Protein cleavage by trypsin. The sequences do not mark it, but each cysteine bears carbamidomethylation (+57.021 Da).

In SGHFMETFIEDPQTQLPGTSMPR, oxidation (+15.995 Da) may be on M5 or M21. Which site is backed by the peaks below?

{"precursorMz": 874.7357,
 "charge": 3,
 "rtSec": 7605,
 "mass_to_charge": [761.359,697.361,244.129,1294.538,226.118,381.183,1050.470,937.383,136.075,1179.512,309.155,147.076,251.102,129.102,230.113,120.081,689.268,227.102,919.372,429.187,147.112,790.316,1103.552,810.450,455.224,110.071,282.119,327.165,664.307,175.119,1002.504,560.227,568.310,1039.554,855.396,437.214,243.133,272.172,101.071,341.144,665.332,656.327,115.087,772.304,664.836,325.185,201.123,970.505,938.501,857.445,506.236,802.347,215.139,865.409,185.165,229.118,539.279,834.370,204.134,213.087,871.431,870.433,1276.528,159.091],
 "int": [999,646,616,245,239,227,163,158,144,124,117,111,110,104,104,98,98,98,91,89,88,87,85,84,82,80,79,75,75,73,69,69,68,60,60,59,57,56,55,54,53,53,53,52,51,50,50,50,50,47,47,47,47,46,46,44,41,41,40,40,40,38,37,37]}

The ion evidence from y7^2 at 381.183, y7 at 761.359 and b11 at 1294.538 matches a modified M21 and not a modification on M5. With the modification at M21, the peptide reads SGHFMETFIEDPQTQLPGTSM[Oxidation]PR.

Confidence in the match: 0.99
Peak identities: 761.359 y7, 697.361 y7-CH4SO, 1294.538 b11, 226.118 int(PQ), 381.183 y7^2, 1050.470 b9, 937.383 b8, 1179.512 b10, 309.155 int(PQT-H2O), 230.113 int(QT), 120.081 Imm-F, 689.268 b6, 919.372 b8-H2O, 429.187 b4, 790.316 b7, 1103.552 y10, 810.450 y8-CH4SO, 455.224 int(PQTQ), 110.071 Imm-H, 282.119 b3, 327.165 int(PQT), 664.307 y6, 175.119 y1, 1002.504 y9, 560.227 b5, 568.310 int(PQTQL), 1039.554 y10-CH4SO, 243.133 int(IE), 272.172 y2, 101.071 Imm-Q, 341.144 int(DPQ), 665.332 y12^2 iso1, 772.304 b7-H2O, 664.836 y12^2, 938.501 y9-CH4SO, 506.236 y4, 215.139 int(IE-CO), 213.087 int(DP), 1276.528 b11-H2O